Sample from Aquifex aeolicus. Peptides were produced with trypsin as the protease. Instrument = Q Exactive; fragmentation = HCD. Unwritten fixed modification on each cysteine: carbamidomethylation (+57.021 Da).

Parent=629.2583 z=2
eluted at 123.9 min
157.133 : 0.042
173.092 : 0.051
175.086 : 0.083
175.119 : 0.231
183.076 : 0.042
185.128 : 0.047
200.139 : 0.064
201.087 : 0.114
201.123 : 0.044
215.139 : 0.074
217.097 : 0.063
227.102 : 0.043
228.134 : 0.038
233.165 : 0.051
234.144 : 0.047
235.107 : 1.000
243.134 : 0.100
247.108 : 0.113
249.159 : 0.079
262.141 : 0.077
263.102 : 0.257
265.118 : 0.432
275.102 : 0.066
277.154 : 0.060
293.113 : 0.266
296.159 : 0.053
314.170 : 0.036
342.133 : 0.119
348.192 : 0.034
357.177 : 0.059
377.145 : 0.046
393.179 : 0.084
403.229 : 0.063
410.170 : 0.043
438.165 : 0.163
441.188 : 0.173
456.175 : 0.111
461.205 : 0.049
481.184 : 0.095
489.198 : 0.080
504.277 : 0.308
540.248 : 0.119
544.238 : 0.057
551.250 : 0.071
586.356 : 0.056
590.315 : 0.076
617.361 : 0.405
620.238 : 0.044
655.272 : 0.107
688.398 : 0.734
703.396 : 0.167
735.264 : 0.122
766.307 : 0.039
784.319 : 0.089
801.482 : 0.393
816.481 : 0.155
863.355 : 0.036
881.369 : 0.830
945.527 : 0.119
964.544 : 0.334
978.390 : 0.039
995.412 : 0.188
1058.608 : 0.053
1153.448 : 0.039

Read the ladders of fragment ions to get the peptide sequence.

The 2+ precursor at m/z 629.2583 corresponds to a neutral mass of 1256.502 Da.

y series (read from the C-terminus; start 19.018, water plus a proton):
y2 262.141: +243.123 = a gap that may be D + K, or R + S (this step gives no order)
y3 393.179: +131.038 = M
y4 540.248: +147.069 = F
y5 655.272: +115.024 = D
y6 784.319: +129.047 = E
y7 881.369: +97.050 = P
y8 995.412: +114.043 = N
The whole peptide (MH+) lies 262.10 above the last y ion, matching a gap that may be D + F, or M + M (this step gives no order)

Here is the b series, read from the N-terminus and starting from a proton (1.007):
b2 263.102: +262.095 = a gap that may be D + F, or M + M (this step gives no order)
b3 377.145: +114.043 = N

Together the steps give [262.095 Da]NPEDFM[243.123 Da], with each open stretch written as its mass.

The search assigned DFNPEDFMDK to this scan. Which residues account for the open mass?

Gap 262.095 -> DF (262.095)
Gap 243.123 -> DK (243.122)
The whole peptide comes to 1256.502 Da, against 1256.502 measured.

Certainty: 0.99
Fragment matches:
235.107 → a2
262.141 → y2
263.102 → b2
377.145 → b3
393.179 → y3
441.188 → y7 2+
489.198 → internal PEDF
540.248 → y4
620.238 → internal PEDFM
655.272 → y5
735.264 → internal PEDFMD
766.307 → y6-H2O
784.319 → y6
863.355 → y7-H2O
881.369 → y7
978.390 → y8-NH3
995.412 → y8
Likely interfering peptide: EYYLAITLDR (2+), giving y1 175.119, b2 293.113, y3 403.229, b3 456.175, y4 504.277, y5 617.361, y6 688.398, y7 801.482, y8 964.544